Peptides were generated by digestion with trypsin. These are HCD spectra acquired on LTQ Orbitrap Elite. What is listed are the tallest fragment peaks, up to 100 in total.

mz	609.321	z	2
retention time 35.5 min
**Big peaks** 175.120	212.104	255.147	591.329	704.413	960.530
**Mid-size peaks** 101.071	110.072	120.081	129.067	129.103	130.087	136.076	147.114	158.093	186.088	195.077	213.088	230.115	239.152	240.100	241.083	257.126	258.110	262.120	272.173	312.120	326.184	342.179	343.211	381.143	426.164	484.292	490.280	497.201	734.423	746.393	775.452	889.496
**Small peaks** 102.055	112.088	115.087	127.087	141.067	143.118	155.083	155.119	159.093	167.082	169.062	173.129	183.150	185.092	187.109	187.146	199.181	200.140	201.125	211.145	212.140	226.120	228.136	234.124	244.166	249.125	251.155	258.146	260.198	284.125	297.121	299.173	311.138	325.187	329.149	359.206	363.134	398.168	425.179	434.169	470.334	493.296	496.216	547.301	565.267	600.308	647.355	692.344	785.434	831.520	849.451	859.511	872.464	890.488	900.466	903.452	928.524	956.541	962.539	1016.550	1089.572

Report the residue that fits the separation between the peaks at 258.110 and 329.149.
A difference of 71.039 is observed; it matches alanine (A), residue mass 71.037.

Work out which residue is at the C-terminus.
R, that is, arginine.

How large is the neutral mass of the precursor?
1216.627 Da = 2 × (m/z − 1.00728).

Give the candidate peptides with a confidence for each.
QEANALTFAPR
Estimated probability: 99%

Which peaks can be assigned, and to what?
175.120 -> y1+, 272.173 -> y2+, 343.211 -> y3+, 490.280 -> y4+, 591.329 -> y5+, 704.413 -> y6+, 775.452 -> y7+, 889.496 -> y8+, 960.530 -> y9+, 1089.572 -> y10+, 258.110 -> b2+, 329.149 -> b3+, 158.093 -> y1-NH3+, 255.147 -> y2-NH3+, 326.184 -> y3-NH3+, 872.464 -> y8-NH3+, 240.100 -> b2-H2O+, 241.083 -> b2-NH3+, 311.138 -> b3-H2O+, 312.120 -> b3-NH3+, 425.179 -> b4-H2O+, 426.164 -> b4-NH3+, 496.216 -> b5-H2O+, 497.201 -> b5-NH3+, 101.071 -> a1+, 230.115 -> a2+, 186.088 -> AN internal, 249.125 -> TF internal, 257.126 -> ANA internal, 299.173 -> NAL internal, 102.055 -> Imm-E, 112.088 -> Imm-R-NH3, 120.081 -> Imm-F

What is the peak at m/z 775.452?
At m/z 775.452: y7+, corresponding to the last 7 residues (ALTFAPR), charge 1+.

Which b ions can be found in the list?
b2 and b3.

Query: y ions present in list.
y1, y2, y3, y4, y5, y6, y7, y8, y9 and y10.